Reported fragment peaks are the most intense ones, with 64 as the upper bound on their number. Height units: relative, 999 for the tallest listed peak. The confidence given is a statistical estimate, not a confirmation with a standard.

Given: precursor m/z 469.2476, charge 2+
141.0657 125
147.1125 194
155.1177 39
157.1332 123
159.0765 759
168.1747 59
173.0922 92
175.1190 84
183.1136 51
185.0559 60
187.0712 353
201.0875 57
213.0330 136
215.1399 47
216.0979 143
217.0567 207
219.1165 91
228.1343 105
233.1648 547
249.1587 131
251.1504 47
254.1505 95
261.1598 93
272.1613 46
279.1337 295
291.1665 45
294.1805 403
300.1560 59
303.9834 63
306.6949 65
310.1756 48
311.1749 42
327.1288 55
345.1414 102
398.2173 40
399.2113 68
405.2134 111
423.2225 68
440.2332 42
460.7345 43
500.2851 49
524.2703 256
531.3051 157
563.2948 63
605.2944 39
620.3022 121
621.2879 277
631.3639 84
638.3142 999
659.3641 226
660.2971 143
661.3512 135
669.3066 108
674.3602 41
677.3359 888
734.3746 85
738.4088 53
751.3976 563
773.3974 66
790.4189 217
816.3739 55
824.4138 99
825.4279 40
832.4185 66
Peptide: FLNRQPY (very strong)
Modified residues: none
Calculated mass: 936.4818 Da
Cleavages seen: 5 of 6
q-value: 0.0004
Neutral mass: 936.481 Da
Fragment assignments:
a2: 233.16
b2: 261.16
y2: 279.13
int(NRQ): 399.21
precursor-NH3++: 460.73
b4: 531.31
y4: 563.29
a5: 631.36
b5: 659.36
y5: 677.34
b6-H2O: 738.41
y6-NH3: 773.40
y6: 790.42

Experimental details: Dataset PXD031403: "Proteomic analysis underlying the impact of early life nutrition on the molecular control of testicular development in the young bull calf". The origin of the sample is Bos taurus. Testis tissue homogenized, digested with PreOmics iST kit; label-free DDA on Q Exactive HF-X with M-Class UPLC, C18 column, 85 min gradient. Experimental condition: material: testes parenchyma. Digest: trypsin. Ions fragmented via HCD.